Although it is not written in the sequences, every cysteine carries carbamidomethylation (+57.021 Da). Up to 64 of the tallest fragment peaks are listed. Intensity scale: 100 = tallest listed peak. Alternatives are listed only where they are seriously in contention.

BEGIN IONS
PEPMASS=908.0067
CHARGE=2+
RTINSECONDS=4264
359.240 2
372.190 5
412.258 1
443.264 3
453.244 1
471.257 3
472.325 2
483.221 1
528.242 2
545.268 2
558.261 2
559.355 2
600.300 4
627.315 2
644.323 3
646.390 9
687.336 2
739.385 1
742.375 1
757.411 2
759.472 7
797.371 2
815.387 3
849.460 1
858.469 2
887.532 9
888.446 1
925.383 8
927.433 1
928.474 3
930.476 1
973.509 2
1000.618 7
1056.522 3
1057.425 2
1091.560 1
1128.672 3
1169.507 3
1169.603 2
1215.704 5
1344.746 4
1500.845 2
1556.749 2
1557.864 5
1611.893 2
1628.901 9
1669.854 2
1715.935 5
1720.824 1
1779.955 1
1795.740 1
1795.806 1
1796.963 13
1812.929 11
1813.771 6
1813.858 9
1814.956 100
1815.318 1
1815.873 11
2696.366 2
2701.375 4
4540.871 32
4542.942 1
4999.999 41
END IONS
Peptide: VSQGVESQLQLSSLLAR, 0.99
Elemental formula: C77H135N23O27 | Calculated monoisotopic mass: 1813.9898 Da | Error: +5.0 ppm | Share of listed intensity explained: 26% | Bond coverage: 14 of 16 | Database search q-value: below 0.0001
Peak annotations:
ion	m/z
y3	359.240
b4	372.190
a5	443.264
b5-H2O	453.244
b5	471.257
y4	472.325
y5	559.355
b6	600.300
y6	646.390
b7	687.336
y7	759.472
b8-H2O	797.371
b8	815.387
y16-H2O^2	849.460
y16^2	858.469
y8	887.532
b9	928.474
y9	1000.618
b10	1056.522
y10	1128.672
b11	1169.603
y11	1215.704
y12	1344.746
y14	1500.845
y15	1628.901
y16	1715.935

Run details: The sample was taken from Adineta vaga. Sample details: material: whole animal soluble protein extract. The protein sample was treated with trypsin for digestion. Mass spectrometer: timsTOF Pro.